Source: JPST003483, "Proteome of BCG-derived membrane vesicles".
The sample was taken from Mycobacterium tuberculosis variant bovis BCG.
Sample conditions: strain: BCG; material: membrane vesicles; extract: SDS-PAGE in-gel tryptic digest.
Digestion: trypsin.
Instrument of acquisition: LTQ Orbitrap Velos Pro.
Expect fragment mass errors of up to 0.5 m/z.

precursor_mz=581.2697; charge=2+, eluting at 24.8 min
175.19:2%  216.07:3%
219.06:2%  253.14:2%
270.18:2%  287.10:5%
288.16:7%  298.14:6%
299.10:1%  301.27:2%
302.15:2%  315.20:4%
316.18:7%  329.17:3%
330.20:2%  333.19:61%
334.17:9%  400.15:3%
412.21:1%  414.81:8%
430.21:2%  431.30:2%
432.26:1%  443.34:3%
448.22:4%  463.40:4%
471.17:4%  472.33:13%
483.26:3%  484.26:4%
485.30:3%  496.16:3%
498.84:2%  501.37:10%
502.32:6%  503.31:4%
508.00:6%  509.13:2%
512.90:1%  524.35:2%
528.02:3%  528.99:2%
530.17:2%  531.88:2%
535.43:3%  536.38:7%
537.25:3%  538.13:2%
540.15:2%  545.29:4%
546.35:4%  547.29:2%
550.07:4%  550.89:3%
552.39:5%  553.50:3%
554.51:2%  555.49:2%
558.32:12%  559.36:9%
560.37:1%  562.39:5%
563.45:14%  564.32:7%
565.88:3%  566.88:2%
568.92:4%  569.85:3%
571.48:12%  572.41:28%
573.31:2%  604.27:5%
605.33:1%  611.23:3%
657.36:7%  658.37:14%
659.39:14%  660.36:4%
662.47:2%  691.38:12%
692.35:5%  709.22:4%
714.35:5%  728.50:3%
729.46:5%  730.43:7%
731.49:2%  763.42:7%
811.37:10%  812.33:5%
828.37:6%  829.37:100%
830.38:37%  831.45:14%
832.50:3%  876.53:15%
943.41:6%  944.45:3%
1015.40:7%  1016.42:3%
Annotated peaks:
m/z 333.19: y2+
m/z 448.22: y3+
m/z 604.27: y5+
m/z 691.38: y6+
m/z 828.37: y7+
m/z 943.41: y8+
m/z 472.33: y8++
m/z 219.06: b2+
m/z 334.17: b3+
m/z 471.17: b4+
m/z 558.32: b5+
m/z 714.35: b7+
m/z 829.37: b8+
m/z 1015.40: b9+
m/z 315.20: y2-H2O+
m/z 430.21: y3-H2O+
m/z 811.37: b8-H2O+ or y7-NH3+
m/z 572.41: prec-H2O++
m/z 605.33: y5+ iso1
m/z 692.35: y6+ iso1
m/z 830.38: b8+ iso1
m/z 944.45: y8+ iso1
m/z 1016.42: b9+ iso1
Assignment: FADHSGVDWK, 99%
Precursor mass error: -0.2 ppm
Cleavages seen: 7 of 9
Protein match: Murein polymerase (ponA2, A0A5R1Z6W3)
Taxon: Mycobacterium tuberculosis
Observed mass: 1160.525 Da